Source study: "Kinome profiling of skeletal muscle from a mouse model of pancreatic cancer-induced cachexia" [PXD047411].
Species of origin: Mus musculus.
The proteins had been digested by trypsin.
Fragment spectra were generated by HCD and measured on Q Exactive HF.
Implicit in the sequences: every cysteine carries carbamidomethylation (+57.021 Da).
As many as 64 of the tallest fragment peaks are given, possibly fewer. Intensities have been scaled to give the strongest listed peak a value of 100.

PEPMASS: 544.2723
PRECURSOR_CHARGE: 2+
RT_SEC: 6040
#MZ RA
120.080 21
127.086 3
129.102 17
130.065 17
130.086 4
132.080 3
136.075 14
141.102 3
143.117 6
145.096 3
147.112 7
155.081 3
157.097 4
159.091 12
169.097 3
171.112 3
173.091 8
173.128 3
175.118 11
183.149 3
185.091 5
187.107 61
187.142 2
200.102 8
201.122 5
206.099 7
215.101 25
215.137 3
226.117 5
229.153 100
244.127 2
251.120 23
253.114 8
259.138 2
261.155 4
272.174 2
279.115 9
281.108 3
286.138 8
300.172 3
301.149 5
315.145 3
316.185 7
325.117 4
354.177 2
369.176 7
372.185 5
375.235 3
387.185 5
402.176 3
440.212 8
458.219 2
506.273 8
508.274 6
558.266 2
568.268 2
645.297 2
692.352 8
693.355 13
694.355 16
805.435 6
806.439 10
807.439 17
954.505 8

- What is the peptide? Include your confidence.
  #1 DVATAQWSPL - 99%

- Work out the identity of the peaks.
  143.117 (int VA-28), 145.096 (int AT-28), 155.081 (int AT-18), 157.097 (int SP-28), 159.091 (immonium W), 171.112 (int VA), 173.091 (int AT), 185.091 (int SP), 187.107 (a2), 200.102 (int AQ), 215.101 (b2), 226.117 (int ATA-18), 229.153 (y2), 244.127 (int ATA), 286.138 (b3), 301.149 (int TAQ), 315.145 (int QW), 316.185 (y3), 369.176 (b4-18), 372.185 (int ATAQ), 387.185 (b4), 402.176 (int QWS), 440.212 (b5-18), 458.219 (b5), 568.268 (b6-18), 954.505 (y9-18)

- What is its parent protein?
  Titin (Ttn, A2ASS6), residues 19139 to 19148.

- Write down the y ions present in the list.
  y2 and y3.